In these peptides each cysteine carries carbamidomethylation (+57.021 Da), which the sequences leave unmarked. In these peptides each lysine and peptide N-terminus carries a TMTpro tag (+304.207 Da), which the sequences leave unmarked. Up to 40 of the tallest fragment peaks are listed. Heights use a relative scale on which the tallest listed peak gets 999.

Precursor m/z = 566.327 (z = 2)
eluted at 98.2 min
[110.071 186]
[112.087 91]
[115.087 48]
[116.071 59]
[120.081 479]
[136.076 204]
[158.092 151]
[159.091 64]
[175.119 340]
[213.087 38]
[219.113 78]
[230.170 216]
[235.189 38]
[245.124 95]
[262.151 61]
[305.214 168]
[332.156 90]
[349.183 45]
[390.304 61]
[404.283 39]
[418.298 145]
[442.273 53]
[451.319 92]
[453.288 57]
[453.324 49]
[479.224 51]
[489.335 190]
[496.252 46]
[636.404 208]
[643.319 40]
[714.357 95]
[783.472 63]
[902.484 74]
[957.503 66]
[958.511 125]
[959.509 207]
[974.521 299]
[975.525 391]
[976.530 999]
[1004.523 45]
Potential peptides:
1. IAFFSSR 99%
Theoretical neutral mass: 1130.6409 Da
Matched intensity: 41%
Bonds covered: 6 of 6
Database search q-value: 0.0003
From protein: Histone-lysine N-methyltransferase EHMT2 (EHMT2, Q96KQ7)
Order taken from the database: none
Marked peaks:
[110.071 186] ?
[112.087 91] immonium R-NH3
[115.087 48] ?
[116.071 59] ?
[120.081 479] immonium F
[136.076 204] ?
[158.092 151] y1-NH3
[159.091 64] ?
[175.119 340] y1
[213.087 38] ?
[219.113 78] ?
[230.170 216] ?
[235.189 38] ?
[245.124 95] y2-NH3
[262.151 61] y2
[305.214 168] whole tag
[332.156 90] y3-NH3
[349.183 45] y3
[390.304 61] a1
[404.283 39] ?
[418.298 145] b1
[442.273 53] ?
[451.319 92] ?
[453.288 57] ?
[453.324 49] ?
[479.224 51] y4-NH3
[489.335 190] b2
[496.252 46] y4
[636.404 208] b3
[643.319 40] y5
[714.357 95] y6
[783.472 63] b4
[902.484 74] ?
[957.503 66] ?
[958.511 125] ?
[959.509 207] ?
[974.521 299] ?
[975.525 391] ?
[976.530 999] ?
[1004.523 45] ?

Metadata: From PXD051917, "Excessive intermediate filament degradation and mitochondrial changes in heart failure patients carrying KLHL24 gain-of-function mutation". Sample source (organism): Homo sapiens. Cleavage enzyme: trypsin. Spectra were acquired by HCD fragmentation; the instrument was Orbitrap Exploris 480.